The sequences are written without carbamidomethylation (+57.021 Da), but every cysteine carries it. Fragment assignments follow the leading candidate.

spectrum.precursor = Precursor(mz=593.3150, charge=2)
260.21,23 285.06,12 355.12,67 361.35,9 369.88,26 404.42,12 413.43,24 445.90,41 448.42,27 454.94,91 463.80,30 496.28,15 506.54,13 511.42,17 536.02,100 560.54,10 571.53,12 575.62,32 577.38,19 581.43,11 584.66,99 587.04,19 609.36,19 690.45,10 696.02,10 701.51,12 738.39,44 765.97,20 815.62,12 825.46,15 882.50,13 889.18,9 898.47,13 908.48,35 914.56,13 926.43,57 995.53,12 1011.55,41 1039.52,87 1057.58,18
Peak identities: 260.21 (y(2) +LK); 361.35 (y(3) +T); 448.42 (y(4) +S); 577.38 (y(5) +E); 690.45 (y(6) +I); 914.56 (y(8) +SH); 536.02 (y(9)^2 +R); 496.28 (b(4)); 609.36 (b(5) +I); 738.39 (b(6) +E); 369.88 (b(6)^2); 825.46 (b(7) +S); 413.43 (b(7)^2); 926.43 (b(8) +T); 463.80 (b(8)^2); 1039.52 (b(9) +L); 908.48 (b(8)-H2O); 898.47 (a(8)); 584.66 (precursor-H2O^2)
Peptide call: DRSHIESTLK, 0.99
Molecular formula: C49H84N16O18; Theoretical neutral mass: 1184.6149 Da; Bonds covered: 8 of 9; Protein's organism: Pogona vitticeps; Precursor neutral mass: 1184.615 Da; Stretches of unproven order: S3-H4

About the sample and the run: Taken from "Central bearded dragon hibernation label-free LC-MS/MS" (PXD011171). Sampled organism(s): Pogona vitticeps. Digestion protease: trypsin. Run on Orbitrap Fusion Lumos. The fragment scans are low resolution (about ±0.5 m/z).